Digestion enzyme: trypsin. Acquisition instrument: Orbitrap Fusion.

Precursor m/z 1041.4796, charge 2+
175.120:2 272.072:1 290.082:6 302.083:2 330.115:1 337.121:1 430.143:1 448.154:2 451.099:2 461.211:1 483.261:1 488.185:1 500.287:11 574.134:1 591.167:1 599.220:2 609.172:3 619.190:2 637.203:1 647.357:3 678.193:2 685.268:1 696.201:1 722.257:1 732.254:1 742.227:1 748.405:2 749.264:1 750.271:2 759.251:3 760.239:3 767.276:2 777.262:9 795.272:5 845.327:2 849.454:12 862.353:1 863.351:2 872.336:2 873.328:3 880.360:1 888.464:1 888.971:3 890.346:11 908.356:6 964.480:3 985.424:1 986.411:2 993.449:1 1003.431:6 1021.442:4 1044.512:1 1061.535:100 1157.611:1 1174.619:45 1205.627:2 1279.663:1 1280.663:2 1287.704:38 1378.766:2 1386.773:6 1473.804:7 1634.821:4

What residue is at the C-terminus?
R = arginine.

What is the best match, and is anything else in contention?
GTC(+58.01)QC(+58.01)SVILPDTTFPVER
Conf.: 0.99
Alternative assignments: -

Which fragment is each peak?
y1 = 175.120; C(+58.01)Q internal = 290.082; b3-H2O = 302.083; b4-H2O = 430.143; b4 = 448.154; C(+58.01)QC(+58.01) internal = 451.099; C(+58.01)SVI internal = 461.211; y4-NH3 = 483.261; y4 = 500.287; b5 = 609.172; y5 = 647.357; b6-H2O = 678.193; b6 = 696.201; y6 = 748.405; a7 = 767.276; b7-H2O = 777.262; b7 = 795.272; y7 = 849.454; a8 = 880.360; b8-H2O = 890.346; b8 = 908.356; y8 = 964.480; a9 = 993.449; b9-H2O = 1003.431; b9 = 1021.442; y9-NH3 = 1044.512; y9 = 1061.535; y10 = 1174.619; y11 = 1287.704; y12 = 1386.773; y13 = 1473.804; y14 = 1634.821

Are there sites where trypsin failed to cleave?
None.

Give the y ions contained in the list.
y1, y4, y5, y6, y7, y8, y9, y10, y11, y12, y13 and y14.

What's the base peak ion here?
The identity of the m/z 1061.535 peak is y9: the last 9 residues (PDTTFPVER), charge 1+.